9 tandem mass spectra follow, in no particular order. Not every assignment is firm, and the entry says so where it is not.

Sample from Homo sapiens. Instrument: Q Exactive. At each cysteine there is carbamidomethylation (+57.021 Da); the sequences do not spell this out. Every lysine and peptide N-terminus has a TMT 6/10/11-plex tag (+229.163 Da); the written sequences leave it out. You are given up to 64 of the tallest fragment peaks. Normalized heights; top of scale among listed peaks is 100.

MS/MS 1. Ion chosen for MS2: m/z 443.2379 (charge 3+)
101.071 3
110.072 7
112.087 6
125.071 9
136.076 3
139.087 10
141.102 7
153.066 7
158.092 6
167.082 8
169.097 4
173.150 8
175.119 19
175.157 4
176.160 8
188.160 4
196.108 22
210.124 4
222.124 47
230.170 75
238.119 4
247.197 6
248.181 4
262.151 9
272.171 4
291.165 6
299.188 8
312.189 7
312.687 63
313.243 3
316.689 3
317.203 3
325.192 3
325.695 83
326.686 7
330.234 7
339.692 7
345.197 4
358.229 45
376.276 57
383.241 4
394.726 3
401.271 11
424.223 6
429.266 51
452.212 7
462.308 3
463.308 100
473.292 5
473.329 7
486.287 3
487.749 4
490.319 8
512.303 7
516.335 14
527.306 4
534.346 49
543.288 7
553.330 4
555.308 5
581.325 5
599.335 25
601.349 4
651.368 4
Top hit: QATS[+79.9663]PASK
Estimated confidence: likely, 75%
Other possibilities: QAT[+79.9663]SPASK, unlikely, 20%
These differ only in where the modification sits.
Annotated peaks (first sequence): 101.071 immonium Q | 230.170 whole tag | 330.234 a1 | 358.229 b1 | 376.276 y1 | 401.271 a2 | 429.266 b2 | 463.308 y2 | 512.303 b3-H2O | 516.335 y3-H2O | 534.346 y3 | 599.335 b4-H3PO4

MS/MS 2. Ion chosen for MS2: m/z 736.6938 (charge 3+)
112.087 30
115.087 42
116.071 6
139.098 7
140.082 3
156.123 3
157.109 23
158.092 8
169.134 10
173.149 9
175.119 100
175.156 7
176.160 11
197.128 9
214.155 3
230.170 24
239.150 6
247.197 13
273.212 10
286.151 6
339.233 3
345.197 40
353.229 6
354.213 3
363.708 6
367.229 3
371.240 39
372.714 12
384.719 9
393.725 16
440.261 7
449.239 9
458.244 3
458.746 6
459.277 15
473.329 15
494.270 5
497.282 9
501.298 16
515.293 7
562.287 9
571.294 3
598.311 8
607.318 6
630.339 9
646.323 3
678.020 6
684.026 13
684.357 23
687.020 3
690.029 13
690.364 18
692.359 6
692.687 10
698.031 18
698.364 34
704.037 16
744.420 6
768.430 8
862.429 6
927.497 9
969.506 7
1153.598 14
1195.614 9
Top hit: DREREPEAASSRGS[+79.9663]PVR
Estimated confidence: likely, 80%
Other possibilities: DREREPEAASS[+79.9663]RGSPVR, unlikely, 10%; DREREPEAAS[+79.9663]SRGSPVR, unlikely, 10%
These differ only in where the modification sits.
Annotated peaks (first sequence): 112.087 immonium R-NH3 | 157.109 y1-H2O | 158.092 y1-NH3 | 175.119 y1 | 230.170 whole tag | 345.197 b1 | 353.229 y3-H2O | 354.213 y3-NH3 | 371.240 y3 | 384.719 b4-H2O++ | 393.725 b4++ | 440.261 y4-H3PO4 | 449.239 b5-H2O++ | 458.244 b5++ | 497.282 y5-H3PO4 | 501.298 b2 | 562.287 b7-H2O++ | 571.294 b7++ | 630.339 b3 | 704.037 prec-H3PO4+++ | 768.430 b4-H2O

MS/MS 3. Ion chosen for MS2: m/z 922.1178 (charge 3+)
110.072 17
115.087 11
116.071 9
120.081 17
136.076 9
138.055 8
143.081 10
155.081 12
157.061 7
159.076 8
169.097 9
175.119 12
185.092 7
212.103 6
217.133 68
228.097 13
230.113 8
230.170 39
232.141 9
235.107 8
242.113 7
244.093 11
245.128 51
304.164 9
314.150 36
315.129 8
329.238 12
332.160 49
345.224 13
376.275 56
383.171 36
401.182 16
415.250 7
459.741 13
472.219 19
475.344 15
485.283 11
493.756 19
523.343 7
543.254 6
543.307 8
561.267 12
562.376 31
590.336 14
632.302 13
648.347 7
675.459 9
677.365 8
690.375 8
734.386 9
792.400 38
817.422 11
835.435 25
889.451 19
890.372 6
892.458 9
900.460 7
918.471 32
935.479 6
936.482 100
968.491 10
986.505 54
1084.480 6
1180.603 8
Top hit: VSSSSGTTPFSSAAALPPGSYAS[+79.9663]LGR
Estimated confidence: probable, 95%
Annotated peaks: 120.081 immonium F | 136.076 immonium Y | 175.119 y1 | 212.103 internal SAA-H2O | 230.113 internal SAA | 230.170 whole tag | 232.141 y2 | 242.113 internal PGS | 314.150 internal PFS-H2O | 329.238 b1 | 332.160 internal PFS | 345.224 y3 | 493.756 y10-H3PO4++ | 561.267 internal PFSSAA | 590.336 b4 | 648.347 y6-H3PO4 | 677.365 b5 | 734.386 b6 | 792.400 y8-H3PO4 | 817.422 b7-H2O | 835.435 b7 | 889.451 prec-H3PO4+++ | 890.372 y8 | 918.471 b8-H2O | 936.482 b8 | 986.505 y10-H3PO4 | 1084.480 y10 | 1180.603 b10

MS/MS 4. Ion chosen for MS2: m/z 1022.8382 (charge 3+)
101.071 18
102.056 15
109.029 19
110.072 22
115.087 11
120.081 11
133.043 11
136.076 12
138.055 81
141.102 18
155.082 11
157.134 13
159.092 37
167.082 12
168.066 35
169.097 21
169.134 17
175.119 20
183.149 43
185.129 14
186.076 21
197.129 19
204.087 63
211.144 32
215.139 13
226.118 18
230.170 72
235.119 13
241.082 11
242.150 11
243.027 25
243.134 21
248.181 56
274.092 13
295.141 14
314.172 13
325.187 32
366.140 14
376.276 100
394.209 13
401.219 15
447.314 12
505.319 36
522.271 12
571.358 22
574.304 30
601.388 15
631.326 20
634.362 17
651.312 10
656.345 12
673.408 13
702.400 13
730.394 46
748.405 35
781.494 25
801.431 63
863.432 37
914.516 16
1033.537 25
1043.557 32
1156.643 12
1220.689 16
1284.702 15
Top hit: TQDGVALEIQPLNS[+79.9663]QEGIDNEEK with an M+1 precursor
Estimated confidence: likely, 70%
Other possibilities: TQDGVALEIQPLN[+0.9840]S[+79.9663]QEGIDNEEK, unlikely, 20%; TQDGVALEIQPLNS[+79.9663]Q[+0.9840]EGIDNEEK, unlikely, 5%
Deamidation and a 13C precursor both add about 1 Da.
Annotated peaks (first sequence): 101.071 immonium Q | 102.056 immonium E | 230.170 whole tag | 314.172 internal ALE | 325.187 internal PLN | 376.276 y1 | 505.319 y2 | 574.304 b3 | 631.326 b4 | 634.362 y3 | 702.400 a5 | 730.394 b5 | 748.405 y4 | 801.431 b6 | 863.432 y5 | 914.516 b7 | 1033.537 y7 | 1043.557 b8 | 1156.643 b9 | 1284.702 b10

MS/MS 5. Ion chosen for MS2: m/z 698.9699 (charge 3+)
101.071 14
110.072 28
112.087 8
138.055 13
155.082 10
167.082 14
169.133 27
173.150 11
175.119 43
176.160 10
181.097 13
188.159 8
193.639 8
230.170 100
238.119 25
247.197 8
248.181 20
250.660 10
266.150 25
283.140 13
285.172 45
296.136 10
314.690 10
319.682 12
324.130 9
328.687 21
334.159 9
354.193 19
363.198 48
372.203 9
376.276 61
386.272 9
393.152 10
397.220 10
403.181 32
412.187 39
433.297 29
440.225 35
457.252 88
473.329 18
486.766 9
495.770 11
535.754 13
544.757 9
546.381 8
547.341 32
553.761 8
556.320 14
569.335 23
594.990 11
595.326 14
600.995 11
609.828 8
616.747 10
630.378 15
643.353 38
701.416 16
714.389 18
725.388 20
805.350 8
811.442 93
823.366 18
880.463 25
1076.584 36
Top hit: RNS[+79.9663]SS[+79.9663]PVS[+79.9663]PASVPGQR
Estimated confidence: probable, 95%
Annotated peaks: 101.071 immonium Q | 112.087 immonium R-NH3 | 155.082 internal PG | 175.119 y1 | 193.639 b1++ | 230.170 whole tag | 250.660 b2++ | 283.140 internal PGQ | 285.172 b3-H3PO4++ | 328.687 b4-H3PO4++ | 334.159 b3++ | 386.272 b1 | 397.220 y8-H2O++ | 412.187 b5-H3PO4++ | 440.225 y4-NH3 | 457.252 y4 | 556.320 y5 | 569.335 b3-H3PO4 | 643.353 y6 | 714.389 y7 | 811.442 y8 | 823.366 b5-H3PO4 | 880.463 y9-H3PO4 | 1076.584 y11-H3PO4

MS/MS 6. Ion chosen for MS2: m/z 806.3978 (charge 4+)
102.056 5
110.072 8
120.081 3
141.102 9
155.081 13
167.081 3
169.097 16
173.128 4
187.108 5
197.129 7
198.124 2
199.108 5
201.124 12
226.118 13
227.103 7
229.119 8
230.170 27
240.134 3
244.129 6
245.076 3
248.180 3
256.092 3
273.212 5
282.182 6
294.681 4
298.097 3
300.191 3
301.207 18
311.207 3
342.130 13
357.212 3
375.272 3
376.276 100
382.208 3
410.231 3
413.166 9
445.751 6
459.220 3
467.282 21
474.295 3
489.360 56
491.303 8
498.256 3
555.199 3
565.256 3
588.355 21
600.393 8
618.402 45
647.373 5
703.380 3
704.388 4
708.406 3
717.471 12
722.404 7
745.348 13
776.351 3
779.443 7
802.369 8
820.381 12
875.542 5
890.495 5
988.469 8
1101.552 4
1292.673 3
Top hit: no reliable match

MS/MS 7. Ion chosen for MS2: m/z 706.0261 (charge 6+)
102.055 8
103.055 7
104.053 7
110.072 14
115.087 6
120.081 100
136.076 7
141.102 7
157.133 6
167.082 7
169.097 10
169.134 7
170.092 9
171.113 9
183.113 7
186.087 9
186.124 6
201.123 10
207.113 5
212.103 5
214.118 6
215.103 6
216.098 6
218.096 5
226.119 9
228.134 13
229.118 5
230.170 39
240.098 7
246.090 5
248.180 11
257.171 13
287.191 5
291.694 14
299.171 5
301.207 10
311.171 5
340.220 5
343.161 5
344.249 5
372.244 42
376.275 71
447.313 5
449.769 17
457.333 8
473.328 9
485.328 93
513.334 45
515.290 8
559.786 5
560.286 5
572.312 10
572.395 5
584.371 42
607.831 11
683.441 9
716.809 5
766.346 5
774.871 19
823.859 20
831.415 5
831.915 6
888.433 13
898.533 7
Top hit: unassigned

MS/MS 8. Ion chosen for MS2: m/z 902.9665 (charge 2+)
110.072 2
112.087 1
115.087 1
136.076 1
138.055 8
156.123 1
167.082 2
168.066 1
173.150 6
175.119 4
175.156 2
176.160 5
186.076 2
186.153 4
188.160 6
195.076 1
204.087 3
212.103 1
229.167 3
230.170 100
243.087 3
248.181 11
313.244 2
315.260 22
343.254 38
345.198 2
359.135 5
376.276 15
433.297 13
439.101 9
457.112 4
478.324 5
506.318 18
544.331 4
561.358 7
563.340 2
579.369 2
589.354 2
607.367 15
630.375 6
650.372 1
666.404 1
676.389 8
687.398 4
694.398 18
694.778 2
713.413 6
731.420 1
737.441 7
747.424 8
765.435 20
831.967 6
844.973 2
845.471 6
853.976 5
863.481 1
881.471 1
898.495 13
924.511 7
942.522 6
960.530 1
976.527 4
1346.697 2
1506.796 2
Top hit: LYTSAPNTS[+79.9663]QGK
Estimated confidence: probable, 90%
Other possibilities: LYTSAPNT[+79.9663]SQGK, unlikely, 10%
These differ only in where the modification sits.
Annotated peaks (first sequence): 136.076 immonium Y | 212.103 internal PN | 230.170 whole tag | 315.260 a1 | 343.254 b1 | 376.276 y1 | 433.297 y2 | 478.324 a2 | 506.318 b2 | 544.331 y3-NH3 | 561.358 y3 | 579.369 a3 | 589.354 b3-H2O | 607.367 b3 | 630.375 y4-H3PO4 | 666.404 a4 | 676.389 b4-H2O | 694.398 b4 | 731.420 y5-H3PO4 | 737.441 a5 | 747.424 b5-H2O | 765.435 b5 | 845.471 y6-H3PO4 | 853.976 prec-H3PO4++ | 942.522 y7-H3PO4 | 976.527 b7

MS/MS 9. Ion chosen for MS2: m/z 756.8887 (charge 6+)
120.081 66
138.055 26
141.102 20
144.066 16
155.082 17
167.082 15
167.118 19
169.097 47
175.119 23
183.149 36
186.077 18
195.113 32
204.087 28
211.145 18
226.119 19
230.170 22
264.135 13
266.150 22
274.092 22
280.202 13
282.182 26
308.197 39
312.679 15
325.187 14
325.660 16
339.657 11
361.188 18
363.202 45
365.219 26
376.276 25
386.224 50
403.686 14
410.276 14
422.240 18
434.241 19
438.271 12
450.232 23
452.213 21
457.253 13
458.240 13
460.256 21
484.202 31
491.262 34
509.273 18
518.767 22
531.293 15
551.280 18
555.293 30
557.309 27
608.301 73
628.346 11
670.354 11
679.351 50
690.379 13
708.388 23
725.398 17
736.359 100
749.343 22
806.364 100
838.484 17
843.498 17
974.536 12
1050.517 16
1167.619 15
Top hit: unidentified